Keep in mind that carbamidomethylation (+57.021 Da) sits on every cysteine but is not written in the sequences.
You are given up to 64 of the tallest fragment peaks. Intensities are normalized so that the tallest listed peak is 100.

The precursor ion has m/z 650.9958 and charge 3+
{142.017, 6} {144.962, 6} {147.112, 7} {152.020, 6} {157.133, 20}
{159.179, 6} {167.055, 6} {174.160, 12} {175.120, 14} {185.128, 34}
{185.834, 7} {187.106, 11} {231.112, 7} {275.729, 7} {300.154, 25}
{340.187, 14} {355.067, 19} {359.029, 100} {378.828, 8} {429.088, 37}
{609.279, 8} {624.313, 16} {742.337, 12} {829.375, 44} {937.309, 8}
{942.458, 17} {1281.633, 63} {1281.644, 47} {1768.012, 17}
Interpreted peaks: 175.120 (y1 +R) | 742.337 (y7) | 829.375 (y8 +S) | 942.458 (y9 +I) | 1281.633 (y12 +PEL) | 185.128 (b2 +LA) | 300.154 (b3 +D) | 157.133 (a2) | 340.187 (internal-PEL)
Peptide: LADVDGVPELISAGNMGHR [0.90]
Modified residues: none; Formula: C82H135N25O28S; Monoisotopic mass: 1949.9629 Da; Error: +1.4 ppm; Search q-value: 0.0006; Source protein: RNA_ligase domain-containing protein (CELE_ZK287.7, Q23459); Observed mass: 1949.966 Da

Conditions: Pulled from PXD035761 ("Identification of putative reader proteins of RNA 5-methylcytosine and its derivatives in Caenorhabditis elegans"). The analysed material came from Caenorhabditis elegans. Sample conditions: material: whole worm lysate, RNA bait pulldown; time: gravid adult; medium: NGM plates with E. coli HB101. The peptides come from proteins digested with trypsin. Acquisition was done on Q Exactive. Peaks come from MaxQuant's processed lists, in which most multiply charged fragments are given as 1+.